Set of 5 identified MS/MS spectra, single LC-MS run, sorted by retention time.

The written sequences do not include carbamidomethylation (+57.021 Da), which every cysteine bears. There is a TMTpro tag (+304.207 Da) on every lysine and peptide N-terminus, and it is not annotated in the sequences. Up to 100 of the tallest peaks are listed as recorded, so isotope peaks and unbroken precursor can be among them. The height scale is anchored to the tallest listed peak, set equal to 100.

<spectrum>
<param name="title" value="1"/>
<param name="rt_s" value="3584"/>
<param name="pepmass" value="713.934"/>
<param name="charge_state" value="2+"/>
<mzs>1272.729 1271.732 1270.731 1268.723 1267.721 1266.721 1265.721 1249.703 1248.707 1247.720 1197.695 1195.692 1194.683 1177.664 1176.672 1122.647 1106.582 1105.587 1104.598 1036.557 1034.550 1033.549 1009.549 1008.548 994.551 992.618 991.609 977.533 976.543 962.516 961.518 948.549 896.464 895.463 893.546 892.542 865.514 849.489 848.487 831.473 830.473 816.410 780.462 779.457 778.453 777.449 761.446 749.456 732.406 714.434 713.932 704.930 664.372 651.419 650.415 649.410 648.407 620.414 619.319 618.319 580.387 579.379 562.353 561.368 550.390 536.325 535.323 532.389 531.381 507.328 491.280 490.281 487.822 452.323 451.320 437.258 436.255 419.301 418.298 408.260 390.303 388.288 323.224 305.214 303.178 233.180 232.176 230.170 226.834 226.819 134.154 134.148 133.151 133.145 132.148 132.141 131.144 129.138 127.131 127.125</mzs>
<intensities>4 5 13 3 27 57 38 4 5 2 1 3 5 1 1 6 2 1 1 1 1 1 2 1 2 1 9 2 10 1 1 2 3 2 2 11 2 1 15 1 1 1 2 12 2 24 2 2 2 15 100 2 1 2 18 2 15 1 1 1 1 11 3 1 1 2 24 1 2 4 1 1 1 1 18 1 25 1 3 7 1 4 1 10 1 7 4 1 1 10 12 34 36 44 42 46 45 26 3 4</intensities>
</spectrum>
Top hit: MVLEAQK
P(correct): 99%
Calculated mass: 1425.8511 Da
Peaks accounted for:
127.13	reporter
127.13	reporter
129.14	reporter
131.14	reporter
132.14	reporter
132.15	reporter
133.15	reporter
133.15	reporter
134.15	reporter
134.15	reporter
305.21	cleaved tag
408.26	a1
436.26	b1
437.26	b1 isotope
451.32	y1
452.32	y1 isotope
507.33	a2
535.32	b2
536.33	b2 isotope
561.37	y2-H2O
562.35	y2-NH3
579.38	y2
580.39	y2 isotope
620.41	a3
648.41	b3
649.41	b3 isotope
650.42	y3
651.42	y3 isotope
704.93	parent-H2O 2+
713.93	parent 2+
714.43	parent 2+ isotope
749.46	a4
761.45	y4-H2O
777.45	b4
778.45	b4 isotope
779.46	y4
780.46	y4 isotope
830.47	b5-H2O
848.49	b5
849.49	b5 isotope
892.54	y5
893.55	y5 isotope
948.55	a6
976.54	b6
991.61	y6
992.62	y6 isotope

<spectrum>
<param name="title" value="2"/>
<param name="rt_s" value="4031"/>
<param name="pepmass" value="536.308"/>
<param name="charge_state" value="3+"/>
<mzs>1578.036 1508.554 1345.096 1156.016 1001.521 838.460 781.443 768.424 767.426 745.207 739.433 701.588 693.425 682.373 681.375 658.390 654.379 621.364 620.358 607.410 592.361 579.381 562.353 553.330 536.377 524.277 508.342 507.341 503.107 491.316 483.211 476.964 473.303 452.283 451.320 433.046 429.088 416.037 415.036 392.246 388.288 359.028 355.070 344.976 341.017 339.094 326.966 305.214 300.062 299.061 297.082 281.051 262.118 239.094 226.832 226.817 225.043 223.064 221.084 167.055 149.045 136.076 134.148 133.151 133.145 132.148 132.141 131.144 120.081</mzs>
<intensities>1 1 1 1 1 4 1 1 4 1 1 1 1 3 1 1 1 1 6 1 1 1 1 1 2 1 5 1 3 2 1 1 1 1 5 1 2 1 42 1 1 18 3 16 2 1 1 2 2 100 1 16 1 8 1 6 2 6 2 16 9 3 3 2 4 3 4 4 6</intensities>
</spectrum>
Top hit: SVEFFNQK
P(correct): 90%
Calculated mass: 1605.9012 Da
Peaks accounted for:
120.08	immonium F
131.14	reporter
132.14	reporter
132.15	reporter
133.15	reporter
133.15	reporter
134.15	reporter
305.21	cleaved tag
392.25	b1
451.32	y1
473.30	b2-H2O
491.32	b2
562.35	y2-NH3
579.38	y2
592.36	a3
620.36	b3
621.36	b3 isotope
693.43	y3
739.43	a4
767.43	b4
768.42	b4 isotope

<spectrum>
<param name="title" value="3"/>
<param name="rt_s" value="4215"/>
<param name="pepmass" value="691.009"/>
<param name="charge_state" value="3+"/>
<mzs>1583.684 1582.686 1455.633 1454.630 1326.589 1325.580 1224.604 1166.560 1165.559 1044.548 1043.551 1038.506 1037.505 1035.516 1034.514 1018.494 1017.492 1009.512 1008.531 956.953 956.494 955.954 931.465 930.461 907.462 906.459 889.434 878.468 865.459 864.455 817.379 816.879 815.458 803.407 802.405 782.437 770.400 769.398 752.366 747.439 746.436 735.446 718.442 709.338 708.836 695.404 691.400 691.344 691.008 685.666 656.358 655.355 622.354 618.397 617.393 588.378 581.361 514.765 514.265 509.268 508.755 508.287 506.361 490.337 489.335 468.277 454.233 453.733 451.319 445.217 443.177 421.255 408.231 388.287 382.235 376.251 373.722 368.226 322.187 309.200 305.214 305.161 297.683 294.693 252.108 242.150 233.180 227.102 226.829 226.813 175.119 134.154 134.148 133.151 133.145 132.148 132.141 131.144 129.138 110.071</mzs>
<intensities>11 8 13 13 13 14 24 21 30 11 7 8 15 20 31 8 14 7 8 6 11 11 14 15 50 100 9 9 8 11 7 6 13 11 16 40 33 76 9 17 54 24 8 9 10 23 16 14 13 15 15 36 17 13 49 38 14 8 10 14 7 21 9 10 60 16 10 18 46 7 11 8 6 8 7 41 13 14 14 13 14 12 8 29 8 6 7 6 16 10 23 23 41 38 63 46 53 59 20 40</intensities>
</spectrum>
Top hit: ALQECMQHNFSVFR
P(correct): 99%
Calculated mass: 2070.0100 Da
Peaks accounted for:
110.07	immonium H
129.14	reporter
131.14	reporter
132.14	reporter
132.15	reporter
133.15	reporter
133.15	reporter
134.15	reporter
134.15	reporter
175.12	y1
242.15	internal LQ
252.11	internal HN
305.16	y2-NH3
305.21	cleaved tag
322.19	y2
376.25	b1
421.26	y3
445.22	y7-NH3 2+
453.73	y7 2+
454.23	y7 2+ isotope
489.34	b2
490.34	b2 isotope
508.29	y4
508.76	y8-H2O 2+
617.39	b3
618.40	b3 isotope
655.36	y5
656.36	y5 isotope
691.01	parent 3+
691.34	parent 3+ isotope
708.84	b9 2+
709.34	b9 2+ isotope
718.44	a4
746.44	b4
747.44	b4 isotope
752.37	y6-NH3
769.40	y6
770.40	y6 isotope
816.88	b11-H2O 2+
817.38	b11-H2O 2+ isotope
878.47	a5
889.43	b5-NH3
906.46	b5
907.46	b5 isotope
1009.51	a6
1017.49	y8-NH3
1018.49	y8-NH3 isotope
1034.51	y8
1035.52	y8 isotope
1037.51	b6
1038.51	b6 isotope
1165.56	b7
1166.56	b7 isotope
1325.58	y10
1326.59	y10 isotope
1454.63	y11
1455.63	y11 isotope
1582.69	y12
1583.68	y12 isotope
Another precursor seems to contribute: YLNSPETDIFHK/3 at m/z 691.38, with y1 451.32, b2 581.36, y2 588.38, b3 695.40, y3 735.45, b4 782.44, b6 1008.53, b8 1224.60

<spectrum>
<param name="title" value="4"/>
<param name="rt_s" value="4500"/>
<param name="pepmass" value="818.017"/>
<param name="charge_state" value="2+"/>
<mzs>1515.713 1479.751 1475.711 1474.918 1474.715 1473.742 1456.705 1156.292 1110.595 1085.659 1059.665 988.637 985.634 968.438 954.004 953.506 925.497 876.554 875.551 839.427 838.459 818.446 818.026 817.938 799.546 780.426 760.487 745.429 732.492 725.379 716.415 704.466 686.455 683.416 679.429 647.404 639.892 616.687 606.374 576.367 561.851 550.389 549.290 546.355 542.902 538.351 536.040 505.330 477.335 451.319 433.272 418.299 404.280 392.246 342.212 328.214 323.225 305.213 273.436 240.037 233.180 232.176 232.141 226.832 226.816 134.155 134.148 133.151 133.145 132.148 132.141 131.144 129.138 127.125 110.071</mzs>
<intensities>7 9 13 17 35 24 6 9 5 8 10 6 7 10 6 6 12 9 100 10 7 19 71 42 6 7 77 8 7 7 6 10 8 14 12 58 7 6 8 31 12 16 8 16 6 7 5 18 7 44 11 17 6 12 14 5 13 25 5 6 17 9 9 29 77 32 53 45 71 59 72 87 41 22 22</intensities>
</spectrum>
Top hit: SLAAIPVEVK
P(correct): 99%
Calculated mass: 1634.0264 Da
Peaks accounted for:
127.13	reporter
129.14	reporter
131.14	reporter
132.14	reporter
132.15	reporter
133.15	reporter
133.15	reporter
134.15	reporter
134.16	reporter
305.21	cleaved tag
392.25	b1
451.32	y1
477.34	a2
505.33	b2
550.39	y2
576.37	b3
647.40	b4
679.43	y3
732.49	a5
760.49	b5
875.55	y5
876.55	y5 isotope
988.64	y6
1059.67	y7
1085.66	b8

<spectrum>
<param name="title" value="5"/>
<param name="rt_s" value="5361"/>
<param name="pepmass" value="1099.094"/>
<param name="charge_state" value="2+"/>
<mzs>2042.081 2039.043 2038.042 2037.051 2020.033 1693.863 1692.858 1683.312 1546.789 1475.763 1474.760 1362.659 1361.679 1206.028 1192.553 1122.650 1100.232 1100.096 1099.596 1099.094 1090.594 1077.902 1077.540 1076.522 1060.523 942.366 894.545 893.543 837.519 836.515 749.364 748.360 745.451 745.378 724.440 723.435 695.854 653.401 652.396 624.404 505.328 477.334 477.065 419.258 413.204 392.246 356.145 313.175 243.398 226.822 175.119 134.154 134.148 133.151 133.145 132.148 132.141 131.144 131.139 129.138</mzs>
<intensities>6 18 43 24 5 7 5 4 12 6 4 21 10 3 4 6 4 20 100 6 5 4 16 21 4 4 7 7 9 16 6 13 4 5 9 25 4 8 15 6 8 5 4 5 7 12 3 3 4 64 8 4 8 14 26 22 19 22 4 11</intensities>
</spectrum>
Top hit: SLFAIGIDNTLPEEFAR
P(correct): 99%
Calculated mass: 2196.1751 Da
Peaks accounted for:
129.14	reporter
131.14	reporter
131.14	reporter
132.14	reporter
132.15	reporter
133.15	reporter
133.15	reporter
134.15	reporter
134.15	reporter
175.12	y1
356.15	internal PEE
392.25	b1
477.33	a2
505.33	b2
624.40	a3
652.40	b3
653.40	b3 isotope
723.44	b4
724.44	b4 isotope
748.36	y6
749.36	y6 isotope
836.52	b5
837.52	b5 isotope
893.54	b6
894.55	b6 isotope
1076.52	y9
1090.59	parent-NH3 2+
1099.09	parent 2+
1361.68	y12
1474.76	y13
1475.76	y13 isotope
1692.86	y15
1693.86	y15 isotope

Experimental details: Protease used: trypsin. Data were collected on Orbitrap Fusion Lumos.